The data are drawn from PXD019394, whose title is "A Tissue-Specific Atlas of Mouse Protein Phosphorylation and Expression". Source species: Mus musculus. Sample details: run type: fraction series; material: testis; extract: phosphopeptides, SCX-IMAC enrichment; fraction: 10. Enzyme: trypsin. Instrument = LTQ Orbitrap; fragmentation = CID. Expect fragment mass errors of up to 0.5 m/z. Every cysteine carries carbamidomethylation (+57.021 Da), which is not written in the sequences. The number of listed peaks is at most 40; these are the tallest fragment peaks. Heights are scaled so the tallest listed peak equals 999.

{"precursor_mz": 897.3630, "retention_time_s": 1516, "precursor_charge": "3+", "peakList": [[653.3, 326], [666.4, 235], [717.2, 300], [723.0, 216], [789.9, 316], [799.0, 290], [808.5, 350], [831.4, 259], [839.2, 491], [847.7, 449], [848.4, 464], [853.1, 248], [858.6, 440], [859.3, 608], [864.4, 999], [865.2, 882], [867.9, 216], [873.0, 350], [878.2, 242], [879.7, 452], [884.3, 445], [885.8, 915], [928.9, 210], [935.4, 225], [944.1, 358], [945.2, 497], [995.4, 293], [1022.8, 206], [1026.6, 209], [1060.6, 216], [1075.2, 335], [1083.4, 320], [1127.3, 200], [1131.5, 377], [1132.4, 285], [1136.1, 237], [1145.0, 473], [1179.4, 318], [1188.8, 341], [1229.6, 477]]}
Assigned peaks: 717.2 y7; 884.3 y8 +S[Phospho]; 1229.6 y11 +SEE; 808.5 y14^2+ +QEE; 945.2 y16^2+ +NC; 1145.0 b21^2+; 1188.8 b22^2+ +S; 995.4 y9-H2O; 1136.1 b21-H2O^2+; 839.2 b16^2+ or y15-H3PO4^2+; 864.4 parent-H3PO4^3+
Call: AKVEGSTGANCQEESEES[Phospho]GEESPAK (0.45) or AKVEGSTGANCQEESEESGEES[Phospho]PAK (0.40)
Positional isomers that this scan does not fully resolve.
Observed mass: 2689.067 Da